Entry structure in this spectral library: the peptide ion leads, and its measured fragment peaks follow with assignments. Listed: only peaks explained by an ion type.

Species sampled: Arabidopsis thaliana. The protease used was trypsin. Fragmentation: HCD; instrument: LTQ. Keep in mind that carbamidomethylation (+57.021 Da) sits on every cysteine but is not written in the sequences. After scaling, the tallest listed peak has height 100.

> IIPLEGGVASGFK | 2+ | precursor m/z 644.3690
120.081 62 <F immonium>
129.102 28 <y(1)-H2O>
130.086 20 <y(1)-NH3>
147.112 29 <y(1)>
199.180 83 <a(2)>
214.118 84 <int(GGV)>
227.175 31 <b(2)>
258.144 18 <int(VAS)>
340.187 23 <int(PLE)>
438.234 9 <y(4)>
509.274 11 <y(5)>
531.284 100 <y(11)(2+)>
665.361 9 <y(7)>
722.380 42 <y(8)>
851.424 82 <y(9)>
964.507 27 <y(10)>
1061.560 48 <y(11)>
Est. probability: 0.99

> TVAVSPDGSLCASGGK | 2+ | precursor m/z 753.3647
129.102 12 <y(1)-H2O>
130.087 4 <y(1)-NH3>
143.118 13 <int(VA-CO)>
147.113 9 <y(1)>
171.113 16 <int(VA)>
173.128 66 <a(2)>
187.108 6 <y(2)-NH3>
201.123 77 <b(2)>
213.086 3 <int(PD)>
240.134 5 <int(AVS-H2O)>
254.149 4 <b(3)-H2O>
258.144 20 <int(AVS)>
261.154 6 <y(3)>
272.160 100 <b(3)>
343.234 12 <a(4)>
348.188 6 <y(4)>
371.229 13 <b(4)>
419.224 7 <y(5)>
440.253 5 <b(5)-H2O>
458.262 5 <b(5)>
524.739 30 <y(11)(2+)>
568.255 17 <y(12)(2+)>
579.255 12 <y(6)>
674.333 6 <y(7)-H2O>
692.342 6 <y(7)>
836.392 16 <y(9)>
951.424 7 <y(10)>
1030.463 3 <y(11)-H2O>
1048.471 63 <y(11)>
1135.504 48 <y(12)>
1234.568 9 <y(13)>
1305.607 11 <y(14)>
Est. probability: 0.99